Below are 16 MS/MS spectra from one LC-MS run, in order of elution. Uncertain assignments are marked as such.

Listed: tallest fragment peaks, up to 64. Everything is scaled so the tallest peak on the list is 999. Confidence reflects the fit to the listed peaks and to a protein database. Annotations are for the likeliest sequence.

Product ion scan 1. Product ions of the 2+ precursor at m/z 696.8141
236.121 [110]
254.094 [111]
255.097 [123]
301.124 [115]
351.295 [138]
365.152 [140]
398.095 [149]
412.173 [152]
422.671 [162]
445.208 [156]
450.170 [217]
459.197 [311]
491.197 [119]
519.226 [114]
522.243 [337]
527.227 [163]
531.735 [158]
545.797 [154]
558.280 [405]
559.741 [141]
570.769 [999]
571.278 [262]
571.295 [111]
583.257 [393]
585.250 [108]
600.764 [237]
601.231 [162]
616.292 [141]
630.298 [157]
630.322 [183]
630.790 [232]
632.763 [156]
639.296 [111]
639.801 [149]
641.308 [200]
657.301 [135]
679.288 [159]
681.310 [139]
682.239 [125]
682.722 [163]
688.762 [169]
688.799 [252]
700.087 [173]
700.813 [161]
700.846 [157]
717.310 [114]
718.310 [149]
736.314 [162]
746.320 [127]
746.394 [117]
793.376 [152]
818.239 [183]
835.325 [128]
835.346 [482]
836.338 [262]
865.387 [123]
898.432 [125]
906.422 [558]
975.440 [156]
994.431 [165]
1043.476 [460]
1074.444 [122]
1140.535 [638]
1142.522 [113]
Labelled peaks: 445.208 (y8-NH3++); 522.243 (y9++); 558.280 (y5+); 570.769 (y10++); 583.257 (int(PHNYA)); 601.231 (b5+); 630.298 (y11-H2O++); 630.790 (y11-NH3++); 639.296 (y11++); 639.801 (y11++ isotope); 835.346 (b7+); 906.422 (y8+); 1043.476 (y9+); 1140.535 (y10+)
Peptide matches:
  DHPHNYAPANEK (0.80)

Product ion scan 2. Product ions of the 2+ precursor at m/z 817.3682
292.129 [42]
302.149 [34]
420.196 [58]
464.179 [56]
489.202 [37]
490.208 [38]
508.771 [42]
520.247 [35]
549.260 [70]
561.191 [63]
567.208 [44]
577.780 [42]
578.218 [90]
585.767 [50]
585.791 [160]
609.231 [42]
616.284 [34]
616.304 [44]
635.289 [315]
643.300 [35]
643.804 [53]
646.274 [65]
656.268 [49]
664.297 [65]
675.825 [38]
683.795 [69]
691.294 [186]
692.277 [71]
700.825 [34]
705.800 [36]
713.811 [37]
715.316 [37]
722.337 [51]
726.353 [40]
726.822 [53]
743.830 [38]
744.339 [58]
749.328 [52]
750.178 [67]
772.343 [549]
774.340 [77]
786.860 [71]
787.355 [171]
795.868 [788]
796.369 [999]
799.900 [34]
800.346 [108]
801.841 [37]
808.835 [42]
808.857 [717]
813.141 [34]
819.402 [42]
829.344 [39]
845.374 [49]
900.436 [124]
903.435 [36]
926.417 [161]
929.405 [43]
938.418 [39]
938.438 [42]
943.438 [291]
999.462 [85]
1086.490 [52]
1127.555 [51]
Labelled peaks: 420.196 (y3+); 464.179 (b4+); 520.247 (y8-NH3++); 561.191 (b5-NH3+); 578.218 (b5+); 585.791 (y9++); 635.289 (y5+); 643.300 (y10++); 643.804 (y10++ isotope); 691.294 (b6+); 743.830 (y12++); 772.343 (y6+); 808.857 (parent-NH3++); 845.374 (b7-NH3+); 926.417 (y7-NH3+); 943.438 (y7+); 999.462 (b8+); 1086.490 (b9+)
Peptide matches:
  FSNDNIK[Carbamyl]HSQNMR (0.90)

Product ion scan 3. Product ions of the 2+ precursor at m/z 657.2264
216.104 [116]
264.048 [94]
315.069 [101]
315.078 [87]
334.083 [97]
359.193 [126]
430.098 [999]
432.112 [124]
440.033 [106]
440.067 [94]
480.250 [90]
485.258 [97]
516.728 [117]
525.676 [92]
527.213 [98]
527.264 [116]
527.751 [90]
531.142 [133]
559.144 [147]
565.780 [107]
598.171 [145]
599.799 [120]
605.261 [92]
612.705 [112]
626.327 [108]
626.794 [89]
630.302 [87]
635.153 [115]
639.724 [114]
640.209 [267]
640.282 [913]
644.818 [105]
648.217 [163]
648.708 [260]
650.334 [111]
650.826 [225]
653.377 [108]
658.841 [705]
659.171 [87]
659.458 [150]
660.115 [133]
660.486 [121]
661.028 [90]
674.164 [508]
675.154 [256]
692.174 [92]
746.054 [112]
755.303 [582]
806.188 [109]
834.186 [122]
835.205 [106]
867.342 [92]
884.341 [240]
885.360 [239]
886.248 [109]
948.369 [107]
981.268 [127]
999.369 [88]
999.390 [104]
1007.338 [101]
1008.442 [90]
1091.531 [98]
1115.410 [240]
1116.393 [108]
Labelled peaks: 315.078 (b3+); 430.098 (b4+); 480.250 (y4+); 531.142 (a5+); 559.144 (b5+); 640.282 (y5+); 648.217 (parent-H2O++); 648.708 (parent-NH3++); 674.164 (b6+); 755.303 (y6+); 834.186 (b7+); 867.342 (y7-NH3+); 884.341 (y7+); 981.268 (b8+); 999.390 (y8+)
Peptide matches:
  C[Carbamidomethyl]GD[Dehydrated]DEDC[Carbamidomethyl]FTGR (0.85)

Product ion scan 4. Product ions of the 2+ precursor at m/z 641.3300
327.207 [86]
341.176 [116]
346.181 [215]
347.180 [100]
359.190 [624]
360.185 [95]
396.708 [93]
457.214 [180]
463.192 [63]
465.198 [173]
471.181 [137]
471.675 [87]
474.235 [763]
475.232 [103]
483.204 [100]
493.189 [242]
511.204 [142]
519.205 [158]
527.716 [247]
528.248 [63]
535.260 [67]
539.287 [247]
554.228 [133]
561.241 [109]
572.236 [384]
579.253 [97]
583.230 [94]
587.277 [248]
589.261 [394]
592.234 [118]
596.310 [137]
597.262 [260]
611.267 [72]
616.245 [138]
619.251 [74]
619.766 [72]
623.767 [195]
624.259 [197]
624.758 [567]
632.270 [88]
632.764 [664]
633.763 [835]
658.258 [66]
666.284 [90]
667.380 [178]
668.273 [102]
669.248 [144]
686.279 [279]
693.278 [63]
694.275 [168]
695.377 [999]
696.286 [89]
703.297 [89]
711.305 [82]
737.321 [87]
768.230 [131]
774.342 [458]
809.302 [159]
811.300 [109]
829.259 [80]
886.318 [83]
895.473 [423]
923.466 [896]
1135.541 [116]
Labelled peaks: 327.207 (b3+); 341.176 (y3-H2O+); 359.190 (y3+); 539.287 (b5+); 587.277 (y5+); 596.310 (b6+); 597.262 (int(PDGVPM)); 667.380 (a7+); 695.377 (b7+); 895.473 (a9+); 923.466 (b9+); 1135.541 (b11+)
Peptide matches:
  LGRPDGVPMPDK (0.75)

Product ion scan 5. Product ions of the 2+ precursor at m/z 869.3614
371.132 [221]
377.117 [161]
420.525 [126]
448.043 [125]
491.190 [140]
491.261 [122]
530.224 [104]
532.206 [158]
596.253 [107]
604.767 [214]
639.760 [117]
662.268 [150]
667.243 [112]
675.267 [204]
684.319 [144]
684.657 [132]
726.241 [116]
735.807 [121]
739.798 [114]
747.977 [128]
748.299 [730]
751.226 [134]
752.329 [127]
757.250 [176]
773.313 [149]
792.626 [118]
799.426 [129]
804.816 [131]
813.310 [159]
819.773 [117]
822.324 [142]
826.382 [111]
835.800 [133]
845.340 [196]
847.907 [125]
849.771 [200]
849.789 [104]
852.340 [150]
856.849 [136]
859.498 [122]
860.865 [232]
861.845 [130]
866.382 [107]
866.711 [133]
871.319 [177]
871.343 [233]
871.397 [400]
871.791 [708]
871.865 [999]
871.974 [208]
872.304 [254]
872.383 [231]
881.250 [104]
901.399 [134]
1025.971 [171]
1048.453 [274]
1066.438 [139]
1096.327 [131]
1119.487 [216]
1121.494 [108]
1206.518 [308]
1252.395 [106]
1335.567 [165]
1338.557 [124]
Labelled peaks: 491.261 (y4+); 532.206 (b4+); 748.299 (y13++); 901.399 (y8-H2O+); 1048.453 (y9+); 1119.487 (y10+); 1206.518 (y11+); 1335.567 (y12+)
Peptide matches:
  IEC[Carbamidomethyl]ESAETT[Dehydrated]EDC[Carbamidomethyl]IAK (0.10)
  IEC[Carbamidomethyl]ESAET[Dehydrated]TEDC[Carbamidomethyl]IAK (0.10)
  IEC[Carbamidomethyl]ESAETTED[Dehydrated]C[Carbamidomethyl]IAK (0.05)
  IEC[Carbamidomethyl]ESAETTE[Dehydrated]DC[Carbamidomethyl]IAK (0.05)

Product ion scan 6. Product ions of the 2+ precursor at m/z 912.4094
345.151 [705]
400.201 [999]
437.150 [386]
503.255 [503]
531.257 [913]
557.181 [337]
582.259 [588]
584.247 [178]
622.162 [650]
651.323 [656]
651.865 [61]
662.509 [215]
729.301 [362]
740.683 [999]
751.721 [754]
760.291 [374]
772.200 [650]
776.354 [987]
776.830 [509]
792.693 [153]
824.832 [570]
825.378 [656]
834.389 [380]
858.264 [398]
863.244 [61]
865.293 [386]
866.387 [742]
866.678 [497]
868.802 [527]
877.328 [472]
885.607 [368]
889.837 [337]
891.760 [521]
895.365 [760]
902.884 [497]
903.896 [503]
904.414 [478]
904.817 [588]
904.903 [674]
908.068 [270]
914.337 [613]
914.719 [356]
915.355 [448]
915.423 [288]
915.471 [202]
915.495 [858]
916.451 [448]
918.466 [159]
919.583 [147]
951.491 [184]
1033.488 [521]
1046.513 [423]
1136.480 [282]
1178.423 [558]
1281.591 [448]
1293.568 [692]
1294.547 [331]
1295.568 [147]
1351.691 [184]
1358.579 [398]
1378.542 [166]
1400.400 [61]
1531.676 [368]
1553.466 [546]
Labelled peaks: 345.151 (b3+); 503.255 (a5+); 531.257 (b5+); 760.291 (b7-H2O+); 903.896 (parent-NH3++); 918.466 (y8+); 1046.513 (y9+); 1293.568 (y11+); 1378.542 (b12+)
Peptide matches:
  WSASVSC[Carbamidomethyl]QTQDQTAVR (0.50)

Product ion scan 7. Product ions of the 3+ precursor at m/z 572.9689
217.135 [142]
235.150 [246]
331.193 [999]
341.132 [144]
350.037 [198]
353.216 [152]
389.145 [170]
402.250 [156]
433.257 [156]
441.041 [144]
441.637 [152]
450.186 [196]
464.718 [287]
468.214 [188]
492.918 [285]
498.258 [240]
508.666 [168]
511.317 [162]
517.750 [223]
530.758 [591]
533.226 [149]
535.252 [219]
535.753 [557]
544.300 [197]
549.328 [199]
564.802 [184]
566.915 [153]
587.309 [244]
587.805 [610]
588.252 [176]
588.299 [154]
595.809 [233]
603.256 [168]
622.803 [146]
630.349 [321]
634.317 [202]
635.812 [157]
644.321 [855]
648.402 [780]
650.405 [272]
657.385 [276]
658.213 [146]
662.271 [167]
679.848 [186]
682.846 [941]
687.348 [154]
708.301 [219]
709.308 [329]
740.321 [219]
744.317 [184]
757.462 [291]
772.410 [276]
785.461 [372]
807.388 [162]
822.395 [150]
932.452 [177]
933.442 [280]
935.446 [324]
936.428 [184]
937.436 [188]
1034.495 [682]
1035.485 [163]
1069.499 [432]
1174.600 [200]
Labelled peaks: 331.193 (y3+); 353.216 (b3+); 389.145 (int(C[Carbamidomethyl]DI)); 530.758 (b9++); 535.252 (y9++); 544.300 (y5+); 549.328 (b5+); 587.309 (b10++); 634.317 (y11++); 635.812 (b11-NH3++); 644.321 (b11++); 648.402 (b6+); 657.385 (y6+); 682.846 (y12++); 708.301 (int(PVVHC[Carbamidomethyl]D)); 757.462 (a7+); 772.410 (y7+); 785.461 (b7+); 932.452 (y8+); 1069.499 (y9+)
Peptide matches:
  [Glu->pyro-Glu]-EIKPVVHC[Carbamidomethyl]DINVPSK (0.70)

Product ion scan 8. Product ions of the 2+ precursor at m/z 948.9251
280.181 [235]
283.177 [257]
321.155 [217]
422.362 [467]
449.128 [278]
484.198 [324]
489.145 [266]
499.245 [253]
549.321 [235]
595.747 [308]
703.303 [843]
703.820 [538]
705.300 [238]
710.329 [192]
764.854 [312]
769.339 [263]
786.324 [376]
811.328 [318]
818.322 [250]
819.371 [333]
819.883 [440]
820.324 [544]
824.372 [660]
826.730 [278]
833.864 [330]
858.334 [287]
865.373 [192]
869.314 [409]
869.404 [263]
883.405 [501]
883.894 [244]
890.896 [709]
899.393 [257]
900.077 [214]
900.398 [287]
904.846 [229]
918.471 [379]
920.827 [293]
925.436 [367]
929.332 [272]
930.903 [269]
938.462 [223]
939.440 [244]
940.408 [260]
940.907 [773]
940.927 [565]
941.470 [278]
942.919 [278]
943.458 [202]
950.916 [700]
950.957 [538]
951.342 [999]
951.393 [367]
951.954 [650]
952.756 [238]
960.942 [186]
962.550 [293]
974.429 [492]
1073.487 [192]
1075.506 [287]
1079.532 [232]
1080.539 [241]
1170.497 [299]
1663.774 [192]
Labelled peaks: 703.303 (y6+); 703.820 (b12++); 769.339 (b13++); 818.322 (y7+); 824.372 (b7+); 890.896 (y15-NH3++); 899.393 (y15++); 940.408 (parent-NH3++); 974.429 (y8+); 1073.487 (y9+); 1079.532 (b9+); 1080.539 (b9+ isotope); 1170.497 (y10-H2O+)
Peptide matches:
  VHAIQC[Carbamidomethyl]DVRDPDMVQN (0.99)

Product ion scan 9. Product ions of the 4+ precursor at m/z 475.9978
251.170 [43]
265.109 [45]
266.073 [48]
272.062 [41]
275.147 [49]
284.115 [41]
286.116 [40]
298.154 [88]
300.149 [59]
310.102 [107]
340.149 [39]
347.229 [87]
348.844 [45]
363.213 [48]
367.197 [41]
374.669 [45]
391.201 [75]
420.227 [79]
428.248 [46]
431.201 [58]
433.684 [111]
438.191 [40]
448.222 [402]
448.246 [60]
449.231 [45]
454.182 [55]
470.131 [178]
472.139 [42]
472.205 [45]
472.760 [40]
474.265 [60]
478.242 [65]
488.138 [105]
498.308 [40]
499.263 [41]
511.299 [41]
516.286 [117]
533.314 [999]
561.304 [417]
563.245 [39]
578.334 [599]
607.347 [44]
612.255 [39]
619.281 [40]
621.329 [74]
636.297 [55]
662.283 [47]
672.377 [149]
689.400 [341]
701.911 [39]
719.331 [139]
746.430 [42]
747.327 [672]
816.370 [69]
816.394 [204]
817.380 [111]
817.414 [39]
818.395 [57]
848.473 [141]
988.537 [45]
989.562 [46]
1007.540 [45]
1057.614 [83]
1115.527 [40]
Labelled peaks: 347.229 (y3+); 363.213 (a3+); 391.201 (b3+); 431.201 (b4-NH3+); 448.222 (b4+); 478.242 (b9-NH3++); 533.314 (a5+); 561.304 (b5+); 619.281 (y5-NH3+); 636.297 (y5+); 672.377 (b6-NH3+); 689.400 (b6+); 719.331 (y6+); 816.394 (y7+); 1115.527 (y10+)
Peptide matches:
  RYAGLKPGELPT[Dehydrated]C[Carbamidomethyl]ESLK (0.85)

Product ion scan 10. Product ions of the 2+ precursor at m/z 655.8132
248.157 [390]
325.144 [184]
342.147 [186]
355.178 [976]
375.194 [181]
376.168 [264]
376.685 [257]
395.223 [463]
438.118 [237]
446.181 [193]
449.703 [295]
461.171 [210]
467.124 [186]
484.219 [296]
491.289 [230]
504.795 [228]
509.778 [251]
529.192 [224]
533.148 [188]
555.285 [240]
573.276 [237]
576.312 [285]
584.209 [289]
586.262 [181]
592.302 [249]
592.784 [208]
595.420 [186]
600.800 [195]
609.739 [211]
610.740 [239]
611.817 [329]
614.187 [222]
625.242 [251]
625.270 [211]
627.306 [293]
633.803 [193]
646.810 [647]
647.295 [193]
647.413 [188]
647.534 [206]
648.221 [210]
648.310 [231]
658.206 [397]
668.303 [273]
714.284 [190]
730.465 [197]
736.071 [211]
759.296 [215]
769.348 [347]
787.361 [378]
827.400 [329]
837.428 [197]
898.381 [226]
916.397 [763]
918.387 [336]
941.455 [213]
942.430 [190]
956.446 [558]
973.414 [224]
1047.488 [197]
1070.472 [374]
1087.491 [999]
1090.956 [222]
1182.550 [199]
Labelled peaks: none made
Peptide matches: unidentified

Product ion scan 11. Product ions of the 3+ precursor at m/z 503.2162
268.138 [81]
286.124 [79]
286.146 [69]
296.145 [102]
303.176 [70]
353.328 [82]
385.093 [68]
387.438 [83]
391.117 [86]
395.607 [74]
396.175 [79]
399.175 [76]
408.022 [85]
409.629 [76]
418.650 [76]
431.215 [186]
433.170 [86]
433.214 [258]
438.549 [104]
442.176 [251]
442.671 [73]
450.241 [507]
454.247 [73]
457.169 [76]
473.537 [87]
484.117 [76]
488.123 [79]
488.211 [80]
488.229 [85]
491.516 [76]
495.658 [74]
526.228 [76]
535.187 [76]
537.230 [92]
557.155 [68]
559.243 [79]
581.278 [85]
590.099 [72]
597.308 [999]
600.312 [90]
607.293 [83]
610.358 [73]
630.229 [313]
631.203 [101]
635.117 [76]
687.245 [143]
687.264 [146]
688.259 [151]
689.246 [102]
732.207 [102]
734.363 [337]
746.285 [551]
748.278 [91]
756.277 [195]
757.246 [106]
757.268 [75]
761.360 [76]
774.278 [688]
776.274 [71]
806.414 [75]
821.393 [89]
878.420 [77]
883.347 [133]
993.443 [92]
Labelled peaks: 286.146 (y2-NH3+); 303.176 (y2+); 433.214 (y3-NH3+); 450.241 (y3+); 488.229 (y8++); 597.308 (y4+); 630.229 (b5+); 687.245 (b6+); 734.363 (y5+); 746.285 (a7+); 756.277 (b7-H2O+); 757.246 (b7-NH3+); 774.278 (b7+); 821.393 (y6+); 878.420 (y7+)
Peptide matches:
  QPFC[Carbamidomethyl]D[Dehydrated]GSHFFQR (0.70)

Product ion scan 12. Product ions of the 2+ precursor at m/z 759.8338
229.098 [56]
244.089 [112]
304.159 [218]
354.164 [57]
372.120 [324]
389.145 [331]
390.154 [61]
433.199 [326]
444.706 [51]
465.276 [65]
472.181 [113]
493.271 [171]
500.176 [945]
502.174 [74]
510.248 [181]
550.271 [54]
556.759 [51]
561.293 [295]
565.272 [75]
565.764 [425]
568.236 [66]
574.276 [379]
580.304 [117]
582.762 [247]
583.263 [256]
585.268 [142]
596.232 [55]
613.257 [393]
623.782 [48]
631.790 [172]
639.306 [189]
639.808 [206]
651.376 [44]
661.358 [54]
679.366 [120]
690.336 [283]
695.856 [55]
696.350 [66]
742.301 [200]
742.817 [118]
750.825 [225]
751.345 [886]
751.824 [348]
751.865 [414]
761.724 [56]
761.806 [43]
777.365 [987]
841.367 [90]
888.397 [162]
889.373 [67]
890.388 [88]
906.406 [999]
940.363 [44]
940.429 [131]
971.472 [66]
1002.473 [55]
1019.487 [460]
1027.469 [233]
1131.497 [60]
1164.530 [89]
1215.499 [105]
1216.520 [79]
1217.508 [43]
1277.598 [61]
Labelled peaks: none made
Peptide matches: unknown

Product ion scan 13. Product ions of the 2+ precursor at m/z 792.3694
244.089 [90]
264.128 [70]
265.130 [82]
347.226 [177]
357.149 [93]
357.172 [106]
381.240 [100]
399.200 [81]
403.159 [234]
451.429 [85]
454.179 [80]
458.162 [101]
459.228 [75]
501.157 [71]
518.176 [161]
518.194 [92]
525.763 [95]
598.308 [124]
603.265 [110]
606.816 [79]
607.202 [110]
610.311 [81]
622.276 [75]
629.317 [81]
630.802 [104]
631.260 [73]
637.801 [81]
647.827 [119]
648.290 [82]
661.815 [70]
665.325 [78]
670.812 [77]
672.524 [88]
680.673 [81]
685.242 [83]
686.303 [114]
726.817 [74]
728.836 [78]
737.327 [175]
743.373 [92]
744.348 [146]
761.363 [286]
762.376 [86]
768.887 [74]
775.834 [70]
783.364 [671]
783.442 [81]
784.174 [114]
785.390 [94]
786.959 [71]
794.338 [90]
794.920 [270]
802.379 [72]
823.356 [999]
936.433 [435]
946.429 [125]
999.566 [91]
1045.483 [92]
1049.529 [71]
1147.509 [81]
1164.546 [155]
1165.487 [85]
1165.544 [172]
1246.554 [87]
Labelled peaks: 244.089 (int(QD)); 264.128 (a2+); 347.226 (y3+); 357.172 (int(QDL)); 403.159 (b3-NH3+); 518.194 (b4-NH3+); 622.276 (y5+); 631.260 (b5-NH3+); 637.801 (y11-H2O++); 648.290 (b5+); 743.373 (b6-H2O+); 744.348 (b6-NH3+); 761.363 (b6+); 783.364 (parent-H2O++); 823.356 (y7+); 936.433 (y8+); 1049.529 (y9+); 1147.509 (y10-NH3+); 1164.546 (y10+); 1165.544 (y10+ isotope)
Peptide matches:
  QYQDLLSNC[Carbamidomethyl]DSLK (0.99)

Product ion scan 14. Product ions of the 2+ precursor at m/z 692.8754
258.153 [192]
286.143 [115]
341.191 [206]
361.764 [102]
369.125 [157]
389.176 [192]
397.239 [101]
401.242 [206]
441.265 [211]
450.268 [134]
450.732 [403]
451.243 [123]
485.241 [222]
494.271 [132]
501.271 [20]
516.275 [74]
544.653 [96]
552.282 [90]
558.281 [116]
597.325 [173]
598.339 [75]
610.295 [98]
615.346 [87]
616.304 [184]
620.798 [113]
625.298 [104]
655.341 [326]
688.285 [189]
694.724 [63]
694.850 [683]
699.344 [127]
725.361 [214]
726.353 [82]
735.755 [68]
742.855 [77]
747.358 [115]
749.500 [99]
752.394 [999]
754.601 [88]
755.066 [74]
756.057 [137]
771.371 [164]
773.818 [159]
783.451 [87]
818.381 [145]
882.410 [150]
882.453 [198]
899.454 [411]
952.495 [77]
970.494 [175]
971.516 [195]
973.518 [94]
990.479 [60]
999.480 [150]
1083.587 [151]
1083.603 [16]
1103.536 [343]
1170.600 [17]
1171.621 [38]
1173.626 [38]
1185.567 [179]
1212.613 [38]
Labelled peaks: 341.191 (y3+); 397.239 (b4-H2O+); 615.346 (b6-H2O+); 655.341 (y6+); 752.394 (y7+); 899.454 (y8+); 952.495 (y9-H2O+); 970.494 (y9+); 1083.587 (y10+); 1170.600 (y11+)
Peptide matches:
  TISLAFPVNTGHK (0.90)

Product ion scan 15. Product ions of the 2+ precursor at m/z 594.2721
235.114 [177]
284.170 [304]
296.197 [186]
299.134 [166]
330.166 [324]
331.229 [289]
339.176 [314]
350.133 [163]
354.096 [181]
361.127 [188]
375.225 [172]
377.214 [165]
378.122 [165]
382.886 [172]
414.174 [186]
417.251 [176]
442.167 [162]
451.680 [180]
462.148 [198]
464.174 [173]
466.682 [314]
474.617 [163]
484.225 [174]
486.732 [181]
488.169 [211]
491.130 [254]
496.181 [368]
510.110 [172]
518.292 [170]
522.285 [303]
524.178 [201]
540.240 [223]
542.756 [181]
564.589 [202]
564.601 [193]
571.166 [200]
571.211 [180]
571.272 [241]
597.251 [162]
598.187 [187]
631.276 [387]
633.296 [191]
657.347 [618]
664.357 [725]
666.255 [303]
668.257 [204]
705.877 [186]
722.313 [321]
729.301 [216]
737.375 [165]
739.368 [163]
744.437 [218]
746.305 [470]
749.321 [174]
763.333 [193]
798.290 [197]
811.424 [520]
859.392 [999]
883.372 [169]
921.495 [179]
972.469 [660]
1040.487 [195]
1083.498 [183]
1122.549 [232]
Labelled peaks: 375.225 (y3+); 496.181 (a4+); 522.285 (y4+); 524.178 (b4+); 664.357 (y6+); 666.255 (b6+); 811.424 (y7+); 1040.487 (y9+)
Peptide matches:
  M[Oxidation]DNFAAFVEK (0.45)

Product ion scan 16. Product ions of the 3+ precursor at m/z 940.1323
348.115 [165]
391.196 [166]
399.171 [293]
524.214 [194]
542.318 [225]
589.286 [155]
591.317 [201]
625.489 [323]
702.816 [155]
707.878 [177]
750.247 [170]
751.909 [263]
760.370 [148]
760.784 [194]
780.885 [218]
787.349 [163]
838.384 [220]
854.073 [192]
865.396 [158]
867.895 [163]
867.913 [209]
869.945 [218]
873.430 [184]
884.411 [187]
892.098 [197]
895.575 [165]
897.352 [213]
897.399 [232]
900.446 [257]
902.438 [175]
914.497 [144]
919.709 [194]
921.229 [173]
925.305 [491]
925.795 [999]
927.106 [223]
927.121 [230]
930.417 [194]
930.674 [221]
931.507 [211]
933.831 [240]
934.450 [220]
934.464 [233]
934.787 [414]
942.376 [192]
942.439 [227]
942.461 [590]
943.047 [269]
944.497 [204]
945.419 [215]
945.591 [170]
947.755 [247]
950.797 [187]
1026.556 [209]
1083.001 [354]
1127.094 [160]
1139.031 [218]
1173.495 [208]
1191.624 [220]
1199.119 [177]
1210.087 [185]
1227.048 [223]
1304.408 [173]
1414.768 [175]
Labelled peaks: none made
Peptide matches: no confident match

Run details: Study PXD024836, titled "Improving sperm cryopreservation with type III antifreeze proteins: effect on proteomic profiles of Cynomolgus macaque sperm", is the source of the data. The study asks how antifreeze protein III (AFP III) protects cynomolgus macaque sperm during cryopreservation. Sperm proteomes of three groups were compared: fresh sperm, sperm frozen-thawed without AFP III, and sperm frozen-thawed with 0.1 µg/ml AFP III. Sample conditions: organism: Macaca fascicularis; material: sperm. Peptides were generated by digestion with trypsin. MS/MS acquired on timsTOF Pro.